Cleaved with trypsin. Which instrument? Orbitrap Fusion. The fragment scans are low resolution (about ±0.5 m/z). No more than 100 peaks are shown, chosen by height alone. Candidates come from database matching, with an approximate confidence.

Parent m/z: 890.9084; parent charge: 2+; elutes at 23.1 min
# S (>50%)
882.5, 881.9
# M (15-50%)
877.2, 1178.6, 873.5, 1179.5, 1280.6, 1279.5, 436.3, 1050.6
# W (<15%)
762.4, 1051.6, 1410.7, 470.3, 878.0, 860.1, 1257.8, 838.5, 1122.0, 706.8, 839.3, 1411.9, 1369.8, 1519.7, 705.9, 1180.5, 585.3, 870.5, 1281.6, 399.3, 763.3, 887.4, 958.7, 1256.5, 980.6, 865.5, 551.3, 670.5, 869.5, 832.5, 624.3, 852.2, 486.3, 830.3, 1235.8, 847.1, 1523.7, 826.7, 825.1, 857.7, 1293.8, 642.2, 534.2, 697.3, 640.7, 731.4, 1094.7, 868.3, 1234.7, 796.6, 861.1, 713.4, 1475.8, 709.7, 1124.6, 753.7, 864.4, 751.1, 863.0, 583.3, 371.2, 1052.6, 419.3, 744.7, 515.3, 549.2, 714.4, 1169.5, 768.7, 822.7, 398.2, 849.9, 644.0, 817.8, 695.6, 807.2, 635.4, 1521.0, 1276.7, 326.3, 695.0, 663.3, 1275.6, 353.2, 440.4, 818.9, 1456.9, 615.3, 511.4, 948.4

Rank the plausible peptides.
1. EQIMTGAYGC(cam)SIAHSR - confident, 99%

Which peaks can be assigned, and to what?
881.9 → prec-H2O++
1178.6 → y(11)
1179.5 → y(11) iso1
1280.6 → y(12) iso1
1279.5 → y(12)
1050.6 → y(9)
762.4 → y(14)++
1051.6 → y(9) iso1
1410.7 → y(13)
470.3 → y(4)
1411.9 → y(13) iso1
1519.7 → b(14)
585.3 → b(5)-H2O
870.5 → y(8)-NH3
399.3 → y(3)
887.4 → y(8)
670.5 → y(6)
869.5 → y(8)-H2O
1523.7 → y(14)
731.4 → b(7)
713.4 → b(7)-H2O
583.3 → y(5)
371.2 → b(3)
353.2 → b(3)-H2O

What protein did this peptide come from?
Enoyl reductase (ER) domain-containing protein (B2M23_15330, A0AAC9QWA1), residues 284 to 299; it is shared, with other genes numbering 2.